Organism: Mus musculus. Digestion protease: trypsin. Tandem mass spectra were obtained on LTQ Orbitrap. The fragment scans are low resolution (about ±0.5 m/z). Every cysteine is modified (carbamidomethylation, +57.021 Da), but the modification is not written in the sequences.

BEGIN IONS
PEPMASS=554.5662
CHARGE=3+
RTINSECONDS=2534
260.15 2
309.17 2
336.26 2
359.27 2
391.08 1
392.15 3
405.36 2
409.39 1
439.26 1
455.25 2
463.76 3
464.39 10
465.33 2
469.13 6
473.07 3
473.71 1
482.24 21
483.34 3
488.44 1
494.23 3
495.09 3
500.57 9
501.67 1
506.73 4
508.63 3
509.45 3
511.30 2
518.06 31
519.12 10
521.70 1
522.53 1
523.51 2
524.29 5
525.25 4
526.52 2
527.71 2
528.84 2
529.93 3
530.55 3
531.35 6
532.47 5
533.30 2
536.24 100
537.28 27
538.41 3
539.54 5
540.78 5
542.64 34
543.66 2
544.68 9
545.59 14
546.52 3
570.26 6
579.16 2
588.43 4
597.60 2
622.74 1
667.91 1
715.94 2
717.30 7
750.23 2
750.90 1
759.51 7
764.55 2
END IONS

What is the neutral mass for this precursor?
1660.677 Da, i.e. (m/z − 1.00728) × 3.

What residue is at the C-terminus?
Arginine (R)

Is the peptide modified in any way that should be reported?
Yes, as follows: a heavy SILAC label on R13.

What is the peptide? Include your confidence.
GSSWHETCFTCQR[Label:13C(6)]
Probability: 0.99
Alternative assignments: none close

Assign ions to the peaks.
469.13 (y3) | 570.26 (y4) | 717.30 (y5) | 759.51 (y11++) | 500.57 (y11-H2O+++) | 464.39 (b8-H2O++) | 545.59 (y8-H2O++ or y8-NH3++)

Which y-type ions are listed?
y3, y4, y5 and y11.

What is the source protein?
Four and a half LIM domains protein 2 (Fhl2, O70433), residues 119 to 131.

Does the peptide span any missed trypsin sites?
No missed cleavages.